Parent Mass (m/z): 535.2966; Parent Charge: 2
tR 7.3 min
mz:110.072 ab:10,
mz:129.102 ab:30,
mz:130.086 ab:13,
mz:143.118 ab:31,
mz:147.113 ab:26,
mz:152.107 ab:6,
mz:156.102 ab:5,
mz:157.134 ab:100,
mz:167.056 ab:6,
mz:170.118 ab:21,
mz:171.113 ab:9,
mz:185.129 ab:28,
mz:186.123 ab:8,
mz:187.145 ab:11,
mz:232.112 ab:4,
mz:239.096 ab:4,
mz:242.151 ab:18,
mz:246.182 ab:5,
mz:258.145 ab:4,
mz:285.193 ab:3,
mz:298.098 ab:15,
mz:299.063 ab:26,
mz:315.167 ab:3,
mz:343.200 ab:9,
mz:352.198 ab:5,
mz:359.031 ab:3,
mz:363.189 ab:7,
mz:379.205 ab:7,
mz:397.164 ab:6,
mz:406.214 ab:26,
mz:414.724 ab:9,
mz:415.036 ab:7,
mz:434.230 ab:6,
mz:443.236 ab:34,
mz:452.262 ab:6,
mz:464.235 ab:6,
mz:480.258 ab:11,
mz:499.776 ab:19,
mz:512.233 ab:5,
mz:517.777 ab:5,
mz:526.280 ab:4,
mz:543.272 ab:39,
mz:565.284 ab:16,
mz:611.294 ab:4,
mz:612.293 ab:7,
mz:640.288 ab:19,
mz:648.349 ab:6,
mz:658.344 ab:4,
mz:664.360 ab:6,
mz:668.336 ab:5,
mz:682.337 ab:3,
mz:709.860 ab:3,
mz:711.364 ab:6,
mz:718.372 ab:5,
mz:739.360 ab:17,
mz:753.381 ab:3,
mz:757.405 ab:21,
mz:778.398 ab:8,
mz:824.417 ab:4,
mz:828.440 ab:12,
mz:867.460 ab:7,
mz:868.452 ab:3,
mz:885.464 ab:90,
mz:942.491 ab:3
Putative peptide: ALGAK[hydroxyisobutyryl]HC[Carbamidomethyl]VK [very likely, 90%]
Mods: hydroxyisobutyrylation on K5 and carbamidomethylation on C7 | Formula: C46H80N14O13S | Monoisotopic mass: 1068.5750 Da | Precursor mass error: +3.4 ppm | Matched intensity: 69% | Bonds covered: 8 of 8 | Stretches of unproven order: none
Labelled peaks:
Imm-H: 110.072
y1-18: 129.102
y1-17: 130.086
int(LG-28): 143.118
y1: 147.113
a2: 157.134
int(LG): 171.113
b2: 185.129
b3: 242.151
y2: 246.182
int(HC[Carbamidomethyl]): 298.098
int(GAK[hydroxyisobutyryl]): 343.200
int(K[hydroxyisobutyryl]H): 352.198
y5(2+): 379.205
int(HC[Carbamidomethyl]V): 397.164
y3: 406.214
y6(2+): 414.724
y7(2+): 443.236
int(GAK[hydroxyisobutyryl]H): 480.258
y8(2+): 499.776
int(K[hydroxyisobutyryl]HC[Carbamidomethyl]): 512.233
y4: 543.272
int(K[hydroxyisobutyryl]HC[Carbamidomethyl]V): 611.294
y5: 757.405
b7: 824.417
y6: 828.440
y7: 885.464

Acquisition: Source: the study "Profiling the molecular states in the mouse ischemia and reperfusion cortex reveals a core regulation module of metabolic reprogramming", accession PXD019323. Sample organism: Mus musculus. The proteins had been digested by trypsin. Spectra were recorded on Q Exactive Plus using HCD fragmentation.